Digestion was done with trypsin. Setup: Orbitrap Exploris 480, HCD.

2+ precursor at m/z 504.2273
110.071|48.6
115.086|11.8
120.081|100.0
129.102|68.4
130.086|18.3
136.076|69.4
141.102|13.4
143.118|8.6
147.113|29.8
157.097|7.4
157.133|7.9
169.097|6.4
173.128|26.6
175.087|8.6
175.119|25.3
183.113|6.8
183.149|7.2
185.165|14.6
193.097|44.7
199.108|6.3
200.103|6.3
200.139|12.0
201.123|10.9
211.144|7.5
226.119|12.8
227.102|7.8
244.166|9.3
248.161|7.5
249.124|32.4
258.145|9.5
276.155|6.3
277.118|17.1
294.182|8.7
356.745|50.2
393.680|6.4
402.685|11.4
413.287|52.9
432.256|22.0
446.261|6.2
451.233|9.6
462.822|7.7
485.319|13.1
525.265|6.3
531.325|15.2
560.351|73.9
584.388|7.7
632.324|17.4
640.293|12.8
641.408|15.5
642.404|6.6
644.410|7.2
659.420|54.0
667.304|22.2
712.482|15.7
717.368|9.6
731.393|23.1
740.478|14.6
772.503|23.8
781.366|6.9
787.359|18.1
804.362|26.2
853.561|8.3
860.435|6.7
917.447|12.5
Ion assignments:
y1 +K: 147.113
y2 +T: 248.161
y4 +NY: 525.265
y5 +D: 640.293
y6 +F: 787.359
y1-H2O: 129.102
y1-NH3: 130.086
a2: 193.097
imm(F): 120.081
imm(Y): 136.076
Potential peptides: {"GYFDNYTK": 0.98}
PTMs: none | Molecular formula: C47H62N10O15 | Theoretical neutral mass: 1006.4396 Da | Precursor error: +0.4 ppm | Share of listed intensity explained: 30% | Backbone bonds with an ion: 5 of 7 | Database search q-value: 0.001 | Order not fixed by the main ion series: G1-Y2, N5-Y6
Likely co-fragmented peptide: APQAAGVIHTDFER [z=3] - b2 169.097, y1 175.119, y3 451.233, y5 667.304, y6 804.362, y7 917.447